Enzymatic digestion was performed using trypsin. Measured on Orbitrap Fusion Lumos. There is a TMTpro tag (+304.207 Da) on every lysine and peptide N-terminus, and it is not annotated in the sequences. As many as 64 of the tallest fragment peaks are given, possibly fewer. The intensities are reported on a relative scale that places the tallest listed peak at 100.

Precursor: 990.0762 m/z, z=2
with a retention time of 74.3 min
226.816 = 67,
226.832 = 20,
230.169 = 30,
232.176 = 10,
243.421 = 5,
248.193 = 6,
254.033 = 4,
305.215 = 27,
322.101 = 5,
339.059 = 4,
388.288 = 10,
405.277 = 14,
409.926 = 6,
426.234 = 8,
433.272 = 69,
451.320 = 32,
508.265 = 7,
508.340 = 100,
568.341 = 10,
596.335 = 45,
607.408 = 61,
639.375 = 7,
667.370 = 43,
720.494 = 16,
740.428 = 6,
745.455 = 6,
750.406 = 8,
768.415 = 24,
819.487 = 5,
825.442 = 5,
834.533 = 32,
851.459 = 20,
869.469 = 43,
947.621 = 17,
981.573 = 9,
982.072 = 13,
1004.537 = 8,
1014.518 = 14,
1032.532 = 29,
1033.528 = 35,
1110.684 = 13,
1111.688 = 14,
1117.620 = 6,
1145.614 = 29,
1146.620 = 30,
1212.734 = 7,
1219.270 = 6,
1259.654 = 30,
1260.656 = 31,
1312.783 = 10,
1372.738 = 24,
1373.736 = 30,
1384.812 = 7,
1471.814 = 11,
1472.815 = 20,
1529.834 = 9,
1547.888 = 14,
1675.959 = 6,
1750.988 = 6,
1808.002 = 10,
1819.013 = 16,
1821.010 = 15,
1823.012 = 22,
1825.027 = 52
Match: QYATTYINIVGK (confident, 99%)
Modifications: only the fixed ones; Formula: C79[13C]14H149N17[15N]4O25; Precursor error: -0.3 ppm; Matched intensity: 71%; Bond coverage: 11 of 11; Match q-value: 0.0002; Neutral mass: 1978.138 Da; Order not shown by the fragments: none
Annotated peaks:
305.22: tag ion
405.28: a1
433.27: b1
451.32: y1
508.34: y2
568.34: a2
596.34: b2
607.41: y3
639.38: a3
667.37: b3
720.49: y4
740.43: a4
750.41: b4-H2O
768.42: b4
834.53: y5
851.46: b5-H2O
869.47: b5
947.62: y6
981.57: parent-NH3++
982.07: parent-NH3++ isotope
1004.54: a6
1014.52: b6-H2O
1032.53: b6
1033.53: b6 isotope
1110.68: y7
1111.69: y7 isotope
1117.62: a7
1145.61: b7
1146.62: b7 isotope
1259.65: b8
1260.66: b8 isotope
1312.78: y9
1372.74: b9
1373.74: b9 isotope
1471.81: b10
1529.83: y11-NH3